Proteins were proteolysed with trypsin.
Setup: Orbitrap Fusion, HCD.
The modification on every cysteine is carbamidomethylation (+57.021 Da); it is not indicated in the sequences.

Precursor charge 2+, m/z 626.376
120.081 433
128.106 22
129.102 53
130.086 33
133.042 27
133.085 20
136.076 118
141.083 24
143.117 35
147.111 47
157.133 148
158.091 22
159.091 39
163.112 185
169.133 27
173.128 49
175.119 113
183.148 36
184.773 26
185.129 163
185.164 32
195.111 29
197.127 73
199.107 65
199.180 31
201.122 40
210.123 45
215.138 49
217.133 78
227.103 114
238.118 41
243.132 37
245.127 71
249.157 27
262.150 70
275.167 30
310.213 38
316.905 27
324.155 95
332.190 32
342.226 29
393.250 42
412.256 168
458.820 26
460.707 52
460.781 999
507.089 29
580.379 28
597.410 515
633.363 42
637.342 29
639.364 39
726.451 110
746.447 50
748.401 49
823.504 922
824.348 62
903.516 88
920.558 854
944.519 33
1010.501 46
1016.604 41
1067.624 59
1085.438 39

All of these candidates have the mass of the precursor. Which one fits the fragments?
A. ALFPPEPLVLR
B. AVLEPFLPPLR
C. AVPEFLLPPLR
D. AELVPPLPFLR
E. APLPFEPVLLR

A; ALFPPEPLVLR. Matches among the b and y ions: 9 for A, 1 for B, 1 for C, 1 for D and 3 for E.

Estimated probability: 99%
Peaks accounted for:
120.081: F immonium
157.133: a2
158.091: y1-NH3
175.119: y1
185.129: b2
199.107: internal-PE-CO
217.133: internal-FP-CO
227.103: internal-PE
245.127: internal-FP
310.213: internal-PLV
324.155: internal-PPE
412.256: y7++
460.781: y8++
580.379: y5-NH3
597.410: y5
633.363: internal-PPEPLV
726.451: y6
823.504: y7
920.558: y8
1067.624: y9